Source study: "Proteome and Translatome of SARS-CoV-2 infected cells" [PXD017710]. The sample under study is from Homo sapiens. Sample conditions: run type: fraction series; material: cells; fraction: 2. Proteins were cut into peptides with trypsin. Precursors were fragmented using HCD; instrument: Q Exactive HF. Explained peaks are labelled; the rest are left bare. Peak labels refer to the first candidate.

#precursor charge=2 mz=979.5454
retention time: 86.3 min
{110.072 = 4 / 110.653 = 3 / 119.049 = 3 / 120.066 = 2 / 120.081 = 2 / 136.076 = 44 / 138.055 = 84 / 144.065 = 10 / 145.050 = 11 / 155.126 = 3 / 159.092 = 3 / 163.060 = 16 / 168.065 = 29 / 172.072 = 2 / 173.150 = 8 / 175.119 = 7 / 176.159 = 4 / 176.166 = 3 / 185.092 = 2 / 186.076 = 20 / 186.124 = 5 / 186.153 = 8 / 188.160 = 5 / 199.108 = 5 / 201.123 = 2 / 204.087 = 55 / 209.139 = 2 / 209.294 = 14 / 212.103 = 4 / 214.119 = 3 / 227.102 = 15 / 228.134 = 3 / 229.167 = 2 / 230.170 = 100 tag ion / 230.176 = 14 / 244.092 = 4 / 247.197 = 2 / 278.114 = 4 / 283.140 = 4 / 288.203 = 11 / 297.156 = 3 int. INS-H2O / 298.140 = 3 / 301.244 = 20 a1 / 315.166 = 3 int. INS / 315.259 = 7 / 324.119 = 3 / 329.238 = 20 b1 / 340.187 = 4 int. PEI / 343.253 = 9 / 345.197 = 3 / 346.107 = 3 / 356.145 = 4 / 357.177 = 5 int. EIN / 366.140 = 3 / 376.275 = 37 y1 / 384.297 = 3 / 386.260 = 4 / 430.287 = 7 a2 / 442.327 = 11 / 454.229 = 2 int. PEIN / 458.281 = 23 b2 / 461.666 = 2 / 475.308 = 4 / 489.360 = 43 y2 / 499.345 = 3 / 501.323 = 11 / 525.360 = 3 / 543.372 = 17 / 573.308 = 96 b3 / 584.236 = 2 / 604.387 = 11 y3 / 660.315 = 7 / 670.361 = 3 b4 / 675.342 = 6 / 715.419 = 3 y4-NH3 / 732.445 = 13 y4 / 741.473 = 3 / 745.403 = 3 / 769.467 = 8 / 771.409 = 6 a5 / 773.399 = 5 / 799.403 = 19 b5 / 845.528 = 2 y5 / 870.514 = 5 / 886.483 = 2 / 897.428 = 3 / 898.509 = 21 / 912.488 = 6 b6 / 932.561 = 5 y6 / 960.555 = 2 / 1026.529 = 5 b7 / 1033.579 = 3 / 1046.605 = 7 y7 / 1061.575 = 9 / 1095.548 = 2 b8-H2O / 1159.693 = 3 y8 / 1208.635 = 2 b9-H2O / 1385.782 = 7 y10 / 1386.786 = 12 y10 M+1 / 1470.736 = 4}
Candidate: [TMT6plex]-VEDPEINSIQDIK[TMT6plex]
Certainty: 0.99
Alternatives: -
Molecular formula: C80[13C]8H146N18[15N]2O29 | Mass error: -0.6 ppm | Explained intensity: 44% | Backbone bonds with an ion: 12 of 12 | From protein: Protein RRP5 homolog (PDCD11, Q14690) | Taxon: Homo sapiens
Probably co-isolated: [TMT6plex]-DNSNIILLGDSQGDLR [z=2] - 175.119 [y1]; 288.203 [y2]; 660.315 [b4]; 675.342 [y6]; 773.399 [b5]; 886.483 [b6]